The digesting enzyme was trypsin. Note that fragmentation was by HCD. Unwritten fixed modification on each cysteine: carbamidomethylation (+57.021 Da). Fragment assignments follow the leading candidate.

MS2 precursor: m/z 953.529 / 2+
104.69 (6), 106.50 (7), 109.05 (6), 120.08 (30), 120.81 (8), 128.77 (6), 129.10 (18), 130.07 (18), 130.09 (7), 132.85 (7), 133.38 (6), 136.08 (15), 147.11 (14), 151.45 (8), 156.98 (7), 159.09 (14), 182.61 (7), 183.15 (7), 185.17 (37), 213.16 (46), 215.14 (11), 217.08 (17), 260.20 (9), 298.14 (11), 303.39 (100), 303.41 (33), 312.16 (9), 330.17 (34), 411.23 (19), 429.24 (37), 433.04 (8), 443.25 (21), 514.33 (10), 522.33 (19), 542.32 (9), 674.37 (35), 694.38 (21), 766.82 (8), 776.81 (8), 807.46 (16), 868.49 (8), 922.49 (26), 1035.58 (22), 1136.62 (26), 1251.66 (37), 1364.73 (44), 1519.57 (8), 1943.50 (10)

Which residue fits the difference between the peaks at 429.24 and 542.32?
It works out to 113.08, which fits leucine or isoleucine (L/I) (residue mass 113.08).

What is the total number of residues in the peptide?
17 residues.

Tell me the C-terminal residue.
Lysine (K)

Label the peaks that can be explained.
147.11 y1, 260.20 y2, 522.33 y4, 694.38 y6, 807.46 y7, 922.49 y8, 1035.58 y9, 1136.62 y10, 1251.66 y11, 1364.73 y12, 213.16 b2, 429.24 b4, 542.32 b5, 129.10 y1-H2O, 130.09 y1-NH3, 411.23 b4-H2O, 185.17 a2, 514.33 a5, 215.14 int(TL), 217.08 int(SE), 312.16 int(SEI-H2O), 330.17 int(SEI), 443.25 int(SEIL), 136.08 Y immonium

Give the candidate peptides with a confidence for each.
IVSEILDTLDIGDYVIK - almost certain, 99%